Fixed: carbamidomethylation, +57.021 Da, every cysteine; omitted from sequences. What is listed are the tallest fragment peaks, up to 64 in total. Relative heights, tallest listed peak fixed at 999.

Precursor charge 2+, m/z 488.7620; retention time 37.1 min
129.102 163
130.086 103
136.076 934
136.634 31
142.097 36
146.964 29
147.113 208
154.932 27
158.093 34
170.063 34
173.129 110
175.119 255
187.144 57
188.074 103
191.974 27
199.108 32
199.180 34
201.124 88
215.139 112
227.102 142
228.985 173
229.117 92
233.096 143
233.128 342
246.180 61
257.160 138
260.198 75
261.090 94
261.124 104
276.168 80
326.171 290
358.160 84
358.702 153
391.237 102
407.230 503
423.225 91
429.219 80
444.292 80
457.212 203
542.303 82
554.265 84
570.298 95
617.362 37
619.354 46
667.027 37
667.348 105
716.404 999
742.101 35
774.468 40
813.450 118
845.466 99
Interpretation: YPPEVMLK (confident)
PTMs: none
Formula: C46H73N9O12S
Theoretical neutral mass: 975.5099 Da
Precursor mass error: -0.5 ppm
Matched intensity: 70%
Bond coverage: 6 of 7
Precursor neutral mass: 975.509 Da
Residues the ladder does not order: E4-V5
Fragment ions: 147.113 [y1] | 260.198 [y2] | 391.237 [y3] | 619.354 [y5] | 716.404 [y6] | 358.702 [y6²⁺] | 813.450 [y7] | 407.230 [y7²⁺] | 261.124 [b2] | 129.102 [y1-H2O] | 130.086 [y1-NH3] | 233.128 [a2] | 199.108 [int PE-CO] | 201.124 [int EV-CO] | 227.102 [int PE] | 229.117 [int EV] | 326.171 [int PEV] | 423.225 [int PPEV] | 457.212 [int PEVM] | 554.265 [int PPEVM] | 570.298 [int PEVML] | 667.348 [int PPEVML] | 136.076 [imm Y]

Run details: Sample conditions: organism: Metallosphaera javensis; material: whole cells; treatment: none (host monoculture). The proteins were cleaved with trypsin. The mass spectrometer used was Orbitrap Exploris 480, with HCD as the fragmentation method.